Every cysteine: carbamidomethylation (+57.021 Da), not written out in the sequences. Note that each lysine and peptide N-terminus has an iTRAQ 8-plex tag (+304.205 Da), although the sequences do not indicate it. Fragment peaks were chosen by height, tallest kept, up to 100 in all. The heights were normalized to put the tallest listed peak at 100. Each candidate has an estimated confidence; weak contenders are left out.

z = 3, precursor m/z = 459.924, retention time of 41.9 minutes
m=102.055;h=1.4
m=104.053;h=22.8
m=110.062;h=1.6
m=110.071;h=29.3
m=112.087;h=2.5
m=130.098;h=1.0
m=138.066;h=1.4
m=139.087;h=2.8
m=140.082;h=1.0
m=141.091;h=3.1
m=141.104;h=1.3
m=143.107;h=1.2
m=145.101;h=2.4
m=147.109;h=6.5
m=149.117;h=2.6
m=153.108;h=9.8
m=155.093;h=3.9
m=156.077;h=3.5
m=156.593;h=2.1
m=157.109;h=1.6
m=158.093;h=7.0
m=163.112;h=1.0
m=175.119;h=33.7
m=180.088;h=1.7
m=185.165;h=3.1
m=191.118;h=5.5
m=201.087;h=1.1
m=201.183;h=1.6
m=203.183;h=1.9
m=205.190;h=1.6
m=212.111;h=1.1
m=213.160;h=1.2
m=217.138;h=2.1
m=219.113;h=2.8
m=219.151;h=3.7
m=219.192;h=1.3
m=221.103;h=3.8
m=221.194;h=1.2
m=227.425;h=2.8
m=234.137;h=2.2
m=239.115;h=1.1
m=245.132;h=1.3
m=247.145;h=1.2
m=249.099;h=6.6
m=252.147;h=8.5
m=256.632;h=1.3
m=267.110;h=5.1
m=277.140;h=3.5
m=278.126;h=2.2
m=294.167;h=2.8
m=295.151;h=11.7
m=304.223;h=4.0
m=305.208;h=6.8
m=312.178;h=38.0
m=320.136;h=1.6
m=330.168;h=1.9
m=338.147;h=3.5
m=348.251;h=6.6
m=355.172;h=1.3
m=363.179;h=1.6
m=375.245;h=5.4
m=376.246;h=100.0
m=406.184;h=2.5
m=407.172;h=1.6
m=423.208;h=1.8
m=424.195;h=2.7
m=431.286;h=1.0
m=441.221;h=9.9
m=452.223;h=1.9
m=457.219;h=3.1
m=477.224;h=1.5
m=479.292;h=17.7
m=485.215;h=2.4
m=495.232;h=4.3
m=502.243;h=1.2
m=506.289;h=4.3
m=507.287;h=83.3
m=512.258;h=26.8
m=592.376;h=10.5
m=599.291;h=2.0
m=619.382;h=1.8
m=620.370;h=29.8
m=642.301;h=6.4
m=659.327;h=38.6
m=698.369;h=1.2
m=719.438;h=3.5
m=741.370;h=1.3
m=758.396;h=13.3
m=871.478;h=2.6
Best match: AMLVFAEHR (prob. 0.99)
Modified residues: only the fixed ones | Formula: C55[13C]7H100N17[15N]O15S | Monoisotopic mass: 1376.7541 Da | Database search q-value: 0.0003
Fragment matches:
102.055,immonium E
104.053,immonium M
110.071,immonium H
112.087,immonium R-NH3
156.593,y2²⁺
157.109,y1-H2O
158.093,y1-NH3
175.119,y1
185.165,int LV-CO
191.118,int FA-CO
201.087,int AE
212.111,y3-H2O²⁺
213.160,int LV
217.138,int ML-CO
219.113,int FA
219.151,int VF-CO
239.115,int EH-CO
245.132,int ML
247.145,int VF
249.099,int EH-H2O
256.632,y4²⁺
267.110,int EH
294.167,y2-H2O
295.151,y2-NH3
312.178,y2
320.136,int AEH-H2O
330.168,y5²⁺
338.147,int AEH
348.251,a1
376.246,b1
423.208,y3-H2O
424.195,y3-NH3
441.221,y3
479.292,a2
485.215,int FAEH
495.232,y4-NH3
507.287,b2
512.258,y4
592.376,a3
620.370,b3
642.301,y5-NH3
659.327,y5
719.438,b4
741.370,y6-NH3
758.396,y6
871.478,y7

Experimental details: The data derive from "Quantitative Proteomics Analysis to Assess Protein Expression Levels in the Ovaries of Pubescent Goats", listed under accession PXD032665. Organism(s): Capra hircus. Sample conditions: strain: Anhui white goat; material: ovary; itraq mix: prepubertal and pubertal ovaries. Enzymatic digestion was performed using trypsin. The spectra were recorded on Q Exactive HF.